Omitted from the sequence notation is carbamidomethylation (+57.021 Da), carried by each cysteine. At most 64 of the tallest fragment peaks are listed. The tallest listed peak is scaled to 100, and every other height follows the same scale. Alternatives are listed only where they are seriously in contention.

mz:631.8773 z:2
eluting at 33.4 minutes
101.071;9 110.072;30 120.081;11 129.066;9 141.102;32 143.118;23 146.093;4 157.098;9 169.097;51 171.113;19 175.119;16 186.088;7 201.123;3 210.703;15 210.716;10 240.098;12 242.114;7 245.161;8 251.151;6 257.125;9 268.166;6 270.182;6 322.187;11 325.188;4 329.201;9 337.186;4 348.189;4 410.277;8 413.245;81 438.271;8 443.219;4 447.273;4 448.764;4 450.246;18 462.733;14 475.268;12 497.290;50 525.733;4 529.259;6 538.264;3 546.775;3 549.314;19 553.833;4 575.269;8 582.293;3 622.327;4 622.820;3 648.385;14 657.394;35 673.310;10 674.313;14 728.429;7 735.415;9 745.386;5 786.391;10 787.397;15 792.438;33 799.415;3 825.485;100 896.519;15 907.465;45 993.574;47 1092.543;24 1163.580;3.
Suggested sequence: VGLPAPAPVINSK [99%]
Mods: none; Molecular formula: C58H99N15O16; Share of listed intensity explained: 40%; Bonds covered: 7 of 12; Source protein: Histone-lysine N-methyltransferase KMT5B (KMT5B, Q4FZB7); Taxon: Homo sapiens
Interpreted peaks:
m/z 348.19: y3
m/z 657.39: y6
m/z 329.20: y6^2
m/z 728.43: y7
m/z 825.49: y8
m/z 413.25: y8^2
m/z 896.52: y9
m/z 448.76: y9^2
m/z 993.57: y10
m/z 497.29: y10^2
m/z 553.83: y11^2
m/z 157.10: b2
m/z 270.18: b3
m/z 438.27: b5
m/z 410.28: a5
m/z 268.17: int GLP
m/z 337.19: int PAPA

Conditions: The sample was obtained from Homo sapiens. The sample: strain: U2OS; material: cells; method: Q Exactive HF; fraction: F5. Proteolysis: trypsin. Note that fragmentation was by HCD.